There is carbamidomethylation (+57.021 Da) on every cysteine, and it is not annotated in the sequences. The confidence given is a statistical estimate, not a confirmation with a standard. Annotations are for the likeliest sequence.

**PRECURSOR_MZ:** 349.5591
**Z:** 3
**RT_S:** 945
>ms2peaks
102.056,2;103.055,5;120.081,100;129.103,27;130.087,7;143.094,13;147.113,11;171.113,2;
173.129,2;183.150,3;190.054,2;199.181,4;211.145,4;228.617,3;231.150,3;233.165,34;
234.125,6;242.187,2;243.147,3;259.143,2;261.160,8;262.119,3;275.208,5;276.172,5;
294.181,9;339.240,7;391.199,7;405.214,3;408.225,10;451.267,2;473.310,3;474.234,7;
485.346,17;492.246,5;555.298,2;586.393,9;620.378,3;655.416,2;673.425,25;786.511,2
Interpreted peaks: y1 +K at 147.11 | y2 +K at 275.21 | y4 +PL at 485.35 | y5 +T at 586.39 | y6 +S at 673.43 | y7 +I at 786.51 | b2 +IF at 261.16 | y1-H2O at 129.10 | y1-NH3 at 130.09 | y6-H2O at 655.42 | b2-H2O at 243.15 | a2 at 233.17 | int(PL-CO) at 183.15 | int(PL) at 211.15 | int(LK) at 242.19 | int(PLK) at 339.24 | imm(F) at 120.08
Ranking:
- IFISTPLKK (99%)
Molecular formula: C51H87N11O12
Calculated mass: 1045.6536 Da
Mass error: +1.8 ppm
Neutral mass: 1045.655 Da
Residues whose order the peaks leave open: I1-F2, P6-L7
Further peaks fit a co-eluting peptide: KFESFNFK [z=3] - b2 at 276.17 | y2 at 294.18 | b3 at 405.21 | y3 at 408.23 | b4 at 492.25 | y4 at 555.30

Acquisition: Taxon: Plasmodium falciparum 3D7. Recorded for this sample: strain: 3D7; material: gametocytes; extract: acid-extracted histones, in-gel digest. Enzyme: trypsin. MS/MS acquired on Q Exactive Plus.